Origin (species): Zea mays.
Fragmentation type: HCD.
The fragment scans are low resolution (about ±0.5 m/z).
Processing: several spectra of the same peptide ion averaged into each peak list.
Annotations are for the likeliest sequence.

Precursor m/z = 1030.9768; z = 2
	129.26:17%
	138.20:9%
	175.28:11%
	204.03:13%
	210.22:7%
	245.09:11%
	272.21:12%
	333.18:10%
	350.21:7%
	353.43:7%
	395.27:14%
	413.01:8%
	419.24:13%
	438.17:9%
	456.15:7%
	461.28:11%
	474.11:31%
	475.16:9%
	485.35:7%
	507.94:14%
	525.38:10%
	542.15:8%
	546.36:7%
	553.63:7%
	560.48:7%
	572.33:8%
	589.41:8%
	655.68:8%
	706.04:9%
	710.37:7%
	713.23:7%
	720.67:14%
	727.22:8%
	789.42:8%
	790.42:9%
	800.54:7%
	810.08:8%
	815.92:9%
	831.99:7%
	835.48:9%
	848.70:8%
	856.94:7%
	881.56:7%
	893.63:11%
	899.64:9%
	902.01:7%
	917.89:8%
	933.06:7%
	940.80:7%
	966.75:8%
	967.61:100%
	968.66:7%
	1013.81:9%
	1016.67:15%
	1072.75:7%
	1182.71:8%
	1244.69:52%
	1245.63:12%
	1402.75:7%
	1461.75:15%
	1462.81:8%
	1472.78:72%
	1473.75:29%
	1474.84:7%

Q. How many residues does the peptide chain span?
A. Length: 19 residues.

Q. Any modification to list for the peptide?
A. Yep: oxidation on M4.

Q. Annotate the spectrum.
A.
175.28: y1
272.21: y2
419.24: y3
1016.67: y9
1244.69: y11
1472.78: y13
129.26: b2
333.18: b4
461.28: b5
589.41: b6
572.33: b6-NH3
789.42: a8
1245.63: y11 isotope
1473.75: y13 isotope

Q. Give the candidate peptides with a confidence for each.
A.
#1 AGGM[+15.9949]QQPMPMGGQQQVFPR, 99%

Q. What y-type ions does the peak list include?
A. y1, y2, y3, y9, y11 and y13.

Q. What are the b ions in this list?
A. b2, b4, b5 and b6.

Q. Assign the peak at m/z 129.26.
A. What appears at m/z 129.26 is b2, namely the first 2 residues (AG), charge 1+.